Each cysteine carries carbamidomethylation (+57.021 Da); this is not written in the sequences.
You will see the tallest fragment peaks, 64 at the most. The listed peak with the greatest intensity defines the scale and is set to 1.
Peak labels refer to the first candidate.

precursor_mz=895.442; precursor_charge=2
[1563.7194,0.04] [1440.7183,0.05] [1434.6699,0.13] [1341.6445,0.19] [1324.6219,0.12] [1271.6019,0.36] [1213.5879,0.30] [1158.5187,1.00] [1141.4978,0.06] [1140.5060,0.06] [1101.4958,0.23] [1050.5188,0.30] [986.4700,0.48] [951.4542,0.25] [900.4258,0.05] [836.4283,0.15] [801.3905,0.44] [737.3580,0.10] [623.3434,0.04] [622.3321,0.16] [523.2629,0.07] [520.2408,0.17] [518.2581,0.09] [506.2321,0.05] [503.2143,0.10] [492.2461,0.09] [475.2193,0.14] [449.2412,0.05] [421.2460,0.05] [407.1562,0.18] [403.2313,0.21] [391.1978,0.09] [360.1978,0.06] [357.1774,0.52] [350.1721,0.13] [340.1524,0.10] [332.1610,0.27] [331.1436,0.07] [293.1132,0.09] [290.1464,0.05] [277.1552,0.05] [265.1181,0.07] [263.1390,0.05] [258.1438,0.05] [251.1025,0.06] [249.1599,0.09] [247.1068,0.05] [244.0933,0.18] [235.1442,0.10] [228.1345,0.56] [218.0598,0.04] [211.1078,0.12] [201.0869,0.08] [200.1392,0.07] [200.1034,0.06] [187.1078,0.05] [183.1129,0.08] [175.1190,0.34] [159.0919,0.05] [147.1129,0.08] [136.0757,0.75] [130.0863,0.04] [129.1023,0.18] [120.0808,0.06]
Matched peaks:
| m/z | ion |
|---|---|
| 136.0757 | Y immonium |
| 175.1190 | y1 |
| 1213.5879 | y10 |
| 1050.5188 | y9 |
| 332.1610 | b3-18 |
| 951.4542 | y8 |
| 1341.6445 | y11 |
| 622.3321 | y5 |
| 836.4283 | y7 |
| 350.1721 | b3 |
| 1324.6219 | y11-17 |
| 737.3580 | y6 |
| 391.1978 | internal YVQ |
| 523.2629 | y4 |
| 360.1978 | y3 |
| 187.1078 | b2 |
| 421.2460 | a4 |
| 506.2321 | y4-17 |
| 449.2412 | b4 |
| 1440.7183 | y12 |
Peptide: VSYVQYVDVDVYGQR
Confidence: 0.99
Close rivals: none found
Mods: none; Molecular formula: C81H120N20O26; Matched intensity: 34%; Backbone bonds with an ion: 12 of 14; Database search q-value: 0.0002; Order not shown by the fragments: V1-S2, G13-Q14

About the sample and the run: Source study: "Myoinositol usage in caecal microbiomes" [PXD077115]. Organism: Gallus gallus. Sample conditions: material: enrichment culture cell pellet from caecal digesta; treatment: 13C-labelled myo-inositol, 1 mM; dose: 1 mM; time: 8 hour incubation; medium: anaerobic minimal medium, 39 °C. Proteins were digested with trypsin. Acquired on Q Exactive HF with HCD.